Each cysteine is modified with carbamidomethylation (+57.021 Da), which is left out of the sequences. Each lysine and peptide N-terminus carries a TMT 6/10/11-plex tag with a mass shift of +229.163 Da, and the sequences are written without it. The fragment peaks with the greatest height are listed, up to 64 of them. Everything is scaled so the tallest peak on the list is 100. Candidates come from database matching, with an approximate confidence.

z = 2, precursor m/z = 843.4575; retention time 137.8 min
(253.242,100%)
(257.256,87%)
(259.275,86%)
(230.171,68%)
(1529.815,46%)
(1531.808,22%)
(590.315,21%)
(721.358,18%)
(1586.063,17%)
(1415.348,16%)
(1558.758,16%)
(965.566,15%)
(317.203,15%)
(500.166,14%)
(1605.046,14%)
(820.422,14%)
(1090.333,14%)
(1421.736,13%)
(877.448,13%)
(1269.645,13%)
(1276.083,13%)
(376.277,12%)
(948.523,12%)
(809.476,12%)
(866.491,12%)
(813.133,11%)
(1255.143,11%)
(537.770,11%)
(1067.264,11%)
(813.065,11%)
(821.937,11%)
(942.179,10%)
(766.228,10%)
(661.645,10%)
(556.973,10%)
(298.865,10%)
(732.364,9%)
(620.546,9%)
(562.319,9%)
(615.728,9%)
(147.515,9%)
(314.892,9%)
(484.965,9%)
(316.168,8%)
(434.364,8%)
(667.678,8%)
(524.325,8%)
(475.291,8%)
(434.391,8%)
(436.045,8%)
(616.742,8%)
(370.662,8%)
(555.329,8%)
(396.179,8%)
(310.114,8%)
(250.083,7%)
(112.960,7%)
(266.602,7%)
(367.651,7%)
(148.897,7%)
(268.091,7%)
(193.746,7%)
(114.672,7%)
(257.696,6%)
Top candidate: SWSMVGYGVNK (prob. 0.99)
Mass error: -0.5 ppm
Precursor neutral mass: 1684.900 Da
Annotation:
y1	376.28
y5	809.48
y6	866.49
y7	965.57
b1	317.20
b3	590.32
b4	721.36
b5	820.42
b6	877.45
a2	475.29
a3	562.32
cleaved tag	230.17

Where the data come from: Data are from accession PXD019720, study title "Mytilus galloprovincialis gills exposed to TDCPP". The analysed material came from Mytilus galloprovincialis. Sample details: run type: fraction series; material: gills; mixed conditions: control, solvent control (acetone) and TDCPP 10 µg/L at 7 and 28 days; extract: high pH reversed-phase peptide fraction; fraction: fraction 8. The digest was prepared with trypsin. For these measurements the instrument was LTQ Orbitrap Elite.